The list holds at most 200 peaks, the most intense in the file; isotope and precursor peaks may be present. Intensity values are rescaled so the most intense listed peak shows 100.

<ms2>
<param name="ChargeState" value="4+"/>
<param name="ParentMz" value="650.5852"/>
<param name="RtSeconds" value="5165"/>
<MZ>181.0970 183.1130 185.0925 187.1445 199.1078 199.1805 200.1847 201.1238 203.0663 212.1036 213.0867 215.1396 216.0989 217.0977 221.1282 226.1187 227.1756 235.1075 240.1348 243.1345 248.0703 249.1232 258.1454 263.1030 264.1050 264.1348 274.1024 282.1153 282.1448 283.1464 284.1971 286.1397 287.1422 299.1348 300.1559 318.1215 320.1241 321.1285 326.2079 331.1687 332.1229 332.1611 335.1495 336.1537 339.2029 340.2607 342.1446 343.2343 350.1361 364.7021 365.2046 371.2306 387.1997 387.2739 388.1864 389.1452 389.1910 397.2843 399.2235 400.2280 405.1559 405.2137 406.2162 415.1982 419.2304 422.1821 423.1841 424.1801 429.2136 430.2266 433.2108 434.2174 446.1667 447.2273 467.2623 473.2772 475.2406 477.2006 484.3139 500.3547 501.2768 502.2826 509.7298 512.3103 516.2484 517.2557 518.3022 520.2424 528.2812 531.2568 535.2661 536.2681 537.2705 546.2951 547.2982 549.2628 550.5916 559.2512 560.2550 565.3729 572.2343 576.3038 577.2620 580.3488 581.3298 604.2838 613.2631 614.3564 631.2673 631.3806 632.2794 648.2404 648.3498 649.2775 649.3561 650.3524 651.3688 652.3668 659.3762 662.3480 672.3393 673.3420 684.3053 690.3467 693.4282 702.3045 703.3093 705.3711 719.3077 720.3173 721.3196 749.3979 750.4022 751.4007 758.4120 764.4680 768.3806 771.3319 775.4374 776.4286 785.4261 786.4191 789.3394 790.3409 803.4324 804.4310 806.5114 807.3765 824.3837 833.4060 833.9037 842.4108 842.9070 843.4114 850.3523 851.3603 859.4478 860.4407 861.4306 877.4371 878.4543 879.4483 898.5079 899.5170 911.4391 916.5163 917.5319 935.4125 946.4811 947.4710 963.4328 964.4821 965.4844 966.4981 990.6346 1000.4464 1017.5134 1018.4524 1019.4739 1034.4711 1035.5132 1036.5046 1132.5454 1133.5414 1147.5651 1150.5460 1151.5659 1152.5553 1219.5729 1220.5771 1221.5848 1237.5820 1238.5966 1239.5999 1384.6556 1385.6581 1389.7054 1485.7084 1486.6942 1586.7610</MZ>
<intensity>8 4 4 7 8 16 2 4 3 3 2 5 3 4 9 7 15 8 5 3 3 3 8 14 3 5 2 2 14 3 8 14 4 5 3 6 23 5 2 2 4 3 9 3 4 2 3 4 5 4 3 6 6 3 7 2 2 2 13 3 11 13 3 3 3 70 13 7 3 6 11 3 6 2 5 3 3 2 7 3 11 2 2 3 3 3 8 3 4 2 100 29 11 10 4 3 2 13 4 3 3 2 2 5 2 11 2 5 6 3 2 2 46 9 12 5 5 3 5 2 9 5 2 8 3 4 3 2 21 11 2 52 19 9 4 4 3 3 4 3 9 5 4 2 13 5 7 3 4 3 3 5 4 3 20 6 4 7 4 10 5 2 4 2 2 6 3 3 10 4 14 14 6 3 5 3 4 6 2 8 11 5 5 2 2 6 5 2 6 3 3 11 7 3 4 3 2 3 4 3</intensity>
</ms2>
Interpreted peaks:
* 181.0970 = internal-PT-H2O
* 183.1130 = internal-LS-H2O
* 187.1445 = internal-TL-CO
* 199.1078 = internal-PT
* 199.1805 = internal-LL-CO
* 200.1847 = internal-LL-CO 13C
* 201.1238 = internal-LS
* 203.0663 = internal-SD
* 215.1396 = internal-TL
* 216.0989 = internal-SQ
* 221.1282 = internal-TF-CO
* 227.1756 = internal-LL
* 235.1075 = a2
* 240.1348 = internal-LSG-H2O
* 248.0703 = internal-SC(+57.02)
* 249.1232 = internal-TF
* 258.1454 = internal-LSG
* 263.1030 = b2
* 264.1050 = b2 13C
* 274.1024 = internal-SDA
* 282.1448 = internal-PTT-H2O
* 283.1464 = internal-PTT-H2O 13C
* 284.1971 = internal-GLL
* 286.1397 = internal-DGL
* 287.1422 = internal-DGL 13C
* 300.1559 = internal-PTT
* 318.1215 = y2-NH3
* 320.1241 = b3
* 321.1285 = b3 13C
* 332.1229 = internal-FSD-H2O
* 335.1495 = y2
* 336.1537 = internal-TFS
* 340.2607 = internal-LLL
* 350.1361 = internal-FSD
* 371.2306 = internal-LLSG
* 397.2843 = internal-GLLL
* 399.2235 = internal-DGLL
* 400.2280 = internal-DGLL 13C
* 405.1559 = y3-NH3
* 405.2137 = a4
* 406.2162 = a4 13C
* 415.1982 = b4-H2O
* 422.1821 = y3
* 423.1841 = y3 13C
* 430.2266 = y7-H2O++
* 433.2108 = b4
* 434.2174 = b4 13C
* 447.2273 = internal-PTTF
* 517.2557 = y4-H2O
* 528.2812 = b5-H2O
* 535.2661 = y4
* 536.2681 = y4 13C
* 537.2705 = y4 13C2
* 546.2951 = b5
* 547.2982 = b5 13C
* 631.3806 = a6
* 648.3498 = y5
* 649.3561 = y5 13C
* 659.3762 = b6
* 749.3979 = y6
* 750.4022 = y6 13C
* 751.4007 = y6 13C2
* 775.4374 = a8
* 785.4261 = b8-H2O
* 803.4324 = b8
* 804.4310 = b8 13C
* 833.4060 = y15-H2O++
* 833.9037 = y15-H2O++ 13C
* 842.4108 = y15++
* 842.9070 = y15++ 13C
* 843.4114 = y15++ 13C2
* 859.4478 = y7-H2O
* 860.4407 = y7-NH3
* 898.5079 = b9-H2O
* 899.5170 = b9-H2O 13C
* 916.5163 = b9
* 946.4811 = y8-H2O
* 947.4710 = y8-NH3
* 964.4821 = y8
* 965.4844 = y8 13C
* 1017.5134 = y9-H2O
* 1035.5132 = y9
* 1132.5454 = y10-H2O
* 1133.5414 = y10-H2O 13C
* 1150.5460 = y10
* 1219.5729 = y11-H2O
* 1220.5771 = y11-H2O 13C
* 1221.5848 = y11-H2O 13C2
* 1237.5820 = y11
* 1384.6556 = y12
* 1385.6581 = y12 13C
* 1485.7084 = y13
* 1586.7610 = y14
Top candidate: FDGLLLSGLPTTFSDASQTLISC(+57.02)R
Match confidence: almost certain, 99%
Lower-ranked matches: none
PTMs: carbamidomethylation on C23; Molecular formula: C114H183N29O38S; Monoisotopic mass: 2598.3000 Da; Error: +4.5 ppm; Intensity explained: 64%; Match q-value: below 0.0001; Observed mass: 2598.312 Da; Order taken from the database: F1-D2, S7-G8, S17-Q18, C23-R24

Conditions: Proteins were cut into peptides with trypsin. These are HCD spectra.